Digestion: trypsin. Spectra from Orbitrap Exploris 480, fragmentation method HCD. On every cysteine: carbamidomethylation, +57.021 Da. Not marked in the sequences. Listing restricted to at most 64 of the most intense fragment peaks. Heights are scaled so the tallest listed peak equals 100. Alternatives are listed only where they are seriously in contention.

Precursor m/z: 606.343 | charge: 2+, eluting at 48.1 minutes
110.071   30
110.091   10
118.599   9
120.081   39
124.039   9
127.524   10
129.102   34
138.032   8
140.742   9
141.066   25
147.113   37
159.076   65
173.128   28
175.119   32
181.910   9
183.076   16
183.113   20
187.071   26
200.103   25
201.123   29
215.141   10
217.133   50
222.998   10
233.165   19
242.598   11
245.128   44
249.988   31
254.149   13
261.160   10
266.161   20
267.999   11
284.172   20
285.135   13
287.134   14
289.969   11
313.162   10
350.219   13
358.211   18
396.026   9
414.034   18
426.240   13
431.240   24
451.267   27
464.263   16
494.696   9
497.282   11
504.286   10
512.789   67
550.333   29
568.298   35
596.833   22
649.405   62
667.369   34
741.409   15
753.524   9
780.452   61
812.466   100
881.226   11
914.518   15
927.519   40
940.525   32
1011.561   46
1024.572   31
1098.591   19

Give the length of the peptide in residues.
The peptide has 10 residues.

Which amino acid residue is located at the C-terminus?
Arginine (R)

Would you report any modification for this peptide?
No modifications to list.

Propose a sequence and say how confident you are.
LSAQYVVLYR
Reliability: 99%

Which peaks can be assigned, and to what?
a2: 173.128
y1: 175.119
b2-H2O: 183.113
b2: 201.123
b3-H2O: 254.149
int(SAQ): 287.134
y3: 451.267
y4: 550.333
y5: 649.405
y6: 812.466
y7: 940.525
y8: 1011.561
y9: 1098.591

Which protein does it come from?
Glycinin G5 (GY5, P04347, Glycine max), residues 391 to 400; the same sequence is also encoded elsewhere (other genes: 1).